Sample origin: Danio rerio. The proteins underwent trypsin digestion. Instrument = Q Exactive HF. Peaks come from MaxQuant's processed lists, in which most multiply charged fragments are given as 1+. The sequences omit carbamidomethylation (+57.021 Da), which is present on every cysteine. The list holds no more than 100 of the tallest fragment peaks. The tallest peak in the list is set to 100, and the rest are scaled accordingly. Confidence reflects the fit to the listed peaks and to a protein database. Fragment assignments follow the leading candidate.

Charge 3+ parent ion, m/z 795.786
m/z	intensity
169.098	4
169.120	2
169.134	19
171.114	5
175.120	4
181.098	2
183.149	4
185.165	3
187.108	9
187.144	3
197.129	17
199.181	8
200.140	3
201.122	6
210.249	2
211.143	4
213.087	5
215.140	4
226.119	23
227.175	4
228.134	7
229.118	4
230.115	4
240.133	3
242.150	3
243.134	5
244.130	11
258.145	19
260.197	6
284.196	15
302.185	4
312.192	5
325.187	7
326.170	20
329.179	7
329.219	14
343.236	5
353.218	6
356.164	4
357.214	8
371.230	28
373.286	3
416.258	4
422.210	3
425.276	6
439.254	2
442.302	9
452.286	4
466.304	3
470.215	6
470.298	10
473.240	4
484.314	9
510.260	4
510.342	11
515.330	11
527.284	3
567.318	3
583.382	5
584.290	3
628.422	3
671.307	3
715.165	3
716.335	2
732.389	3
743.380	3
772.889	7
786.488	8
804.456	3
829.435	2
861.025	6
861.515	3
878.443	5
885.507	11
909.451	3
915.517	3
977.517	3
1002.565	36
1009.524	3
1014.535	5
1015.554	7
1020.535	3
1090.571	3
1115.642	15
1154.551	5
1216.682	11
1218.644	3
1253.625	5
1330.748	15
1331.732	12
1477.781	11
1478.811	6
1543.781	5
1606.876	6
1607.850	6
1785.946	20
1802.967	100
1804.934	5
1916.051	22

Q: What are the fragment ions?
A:
| m/z | ion |
|---|---|
| 260.197 | y2 |
| 373.286 | y3 |
| 187.144 | y3^2+ |
| 510.342 | y4 |
| 786.488 | y6 |
| 915.517 | y7 |
| 1002.565 | y8 |
| 1115.642 | y9 |
| 1216.682 | y10 |
| 1330.748 | y11 |
| 1802.967 | y15 |
| 1916.051 | y16 |
| 187.108 | b2 |
| 244.130 | b3 |
| 357.214 | b4 |
| 470.298 | b5 |
| 583.382 | b6 |
| 1785.946 | y15-NH3 |
| 169.098 | b2-H2O |
| 226.119 | b3-H2O |
| 452.286 | b5-H2O |
| 329.219 | a4 |
| 442.302 | a5 |
| 169.134 | internal-PV-CO |
| 171.114 | internal-GL |
| 183.149 | internal-LP-CO |
| 197.129 | internal-PV |
| 199.181 | internal-LL-CO |
| 201.122 | internal-LS |
| 211.143 | internal-LP |
| 215.140 | internal-TL |
| 227.175 | internal-LL |
| 229.118 | internal-VE |
| 240.133 | internal-SGL-H2O |
| 258.145 | internal-SGL |
| 284.196 | internal-GLL |
| 326.170 | internal-PVE |
| 371.230 | internal-SGLL |
| 439.254 | internal-LPVE |
| 473.240 | internal-PVEF |

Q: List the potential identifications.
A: VSGLLLPVEFNTLSEYLHLLK
Chance of being right: 99%

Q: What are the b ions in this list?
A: b2, b3, b4, b5 and b6.

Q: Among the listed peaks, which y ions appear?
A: y2, y3, y4, y6, y7, y8, y9, y10, y11, y15 and y16.

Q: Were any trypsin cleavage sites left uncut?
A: Missed sites: 0.